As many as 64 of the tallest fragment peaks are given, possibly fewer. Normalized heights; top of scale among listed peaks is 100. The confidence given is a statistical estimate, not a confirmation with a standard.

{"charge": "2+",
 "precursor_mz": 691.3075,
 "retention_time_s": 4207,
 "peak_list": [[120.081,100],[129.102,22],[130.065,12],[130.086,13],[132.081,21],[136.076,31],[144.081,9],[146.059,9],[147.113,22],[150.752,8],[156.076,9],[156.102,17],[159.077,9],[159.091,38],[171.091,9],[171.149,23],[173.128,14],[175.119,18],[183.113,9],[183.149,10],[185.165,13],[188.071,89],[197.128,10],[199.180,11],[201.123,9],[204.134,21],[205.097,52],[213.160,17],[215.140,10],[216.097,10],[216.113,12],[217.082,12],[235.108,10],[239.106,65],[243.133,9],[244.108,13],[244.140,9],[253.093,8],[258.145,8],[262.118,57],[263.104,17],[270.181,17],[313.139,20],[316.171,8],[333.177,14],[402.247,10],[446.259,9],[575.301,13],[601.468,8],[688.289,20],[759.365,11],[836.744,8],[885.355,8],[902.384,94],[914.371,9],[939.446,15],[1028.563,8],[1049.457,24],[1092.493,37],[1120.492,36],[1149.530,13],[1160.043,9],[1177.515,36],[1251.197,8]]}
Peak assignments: 205.097 = y1; 262.118 = y2; 244.140 = b2; 688.289 = b6; 902.384 = b8; 1049.457 = b9; 1120.492 = b10; 1177.515 = b11; 244.108 = y2-H2O; 885.355 = b8-NH3; 1092.493 = a10; 120.081 = Imm-F; 159.091 = Imm-W
Putative peptide: RSDAEEVDFAGW
Reliability: very high
Also possible: nothing close
Formula: C60H84N16O22
Precursor error: +4.2 ppm
Share of listed intensity explained: 40%
Backbone bonds with an ion: 6 of 11
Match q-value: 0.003
From protein: Dual specificity mitogen-activated protein kinase kinase 1 (MAP2K1, Q02750)
Residues: 363-374
Organism: Homo sapiens

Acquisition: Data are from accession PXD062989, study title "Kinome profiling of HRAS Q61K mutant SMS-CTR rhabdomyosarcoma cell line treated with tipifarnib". The sample was taken from Homo sapiens. Study of adaptive kinome responses to the farnesyltransferase inhibitor tipifarnib in an HRAS Q61K mutant fusion-negative rhabdomyosarcoma cell line. Cells were exposed to 100 nM tipifarnib for 24 or 48 hours, and active kinases were captured by multiplexed kinase inhibitor beads for LC-MS profiling. The sample: strain: SMS-CTR; material: rhabdomyosarcoma cell line; genotype: HRAS Q61K mutant; extract: multiplexed kinase inhibitor bead enrichment. Cleavage enzyme: trypsin. Acquisition details: instrument Q Exactive HF, fragmentation HCD.